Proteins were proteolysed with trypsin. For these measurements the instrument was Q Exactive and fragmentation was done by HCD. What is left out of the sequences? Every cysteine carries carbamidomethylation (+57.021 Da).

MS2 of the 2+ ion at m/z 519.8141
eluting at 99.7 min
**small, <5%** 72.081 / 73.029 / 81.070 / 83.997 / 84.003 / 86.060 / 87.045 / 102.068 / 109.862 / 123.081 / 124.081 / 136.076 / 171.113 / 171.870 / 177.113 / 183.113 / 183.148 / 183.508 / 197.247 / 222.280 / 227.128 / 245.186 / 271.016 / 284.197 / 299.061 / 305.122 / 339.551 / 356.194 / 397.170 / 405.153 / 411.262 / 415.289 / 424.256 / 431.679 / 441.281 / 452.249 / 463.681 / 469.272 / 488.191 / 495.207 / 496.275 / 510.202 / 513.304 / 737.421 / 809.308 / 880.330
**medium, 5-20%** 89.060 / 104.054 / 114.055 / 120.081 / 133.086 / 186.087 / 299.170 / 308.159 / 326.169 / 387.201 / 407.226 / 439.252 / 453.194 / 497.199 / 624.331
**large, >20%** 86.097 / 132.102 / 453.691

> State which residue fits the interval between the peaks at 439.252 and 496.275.
The spacing of 57.023 matches glycine (G), whose residue mass is 57.021.

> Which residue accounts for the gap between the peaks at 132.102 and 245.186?
The step is 113.084; leucine or isoleucine (L/I) has residue mass 113.084 and matches it.

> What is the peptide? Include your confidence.
(pyro)-QTLLGQLGLI
Confidence: firm, 99%
Lower-ranked matches: none

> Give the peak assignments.
L/I immonium at 86.097 | y1 at 132.102 | b4 at 439.252 | int. LGQ at 299.170 | b3-H2O at 308.159 | b3 at 326.169 | b6 at 624.331 | b5 at 496.275 | y3-H2O at 284.197 | y2 at 245.186 | int. GQLG at 356.194 | b7 at 737.421 | y4 at 415.289

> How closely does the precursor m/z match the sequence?
From the calculated m/z, 519.8133, an error of +1.5 ppm follows.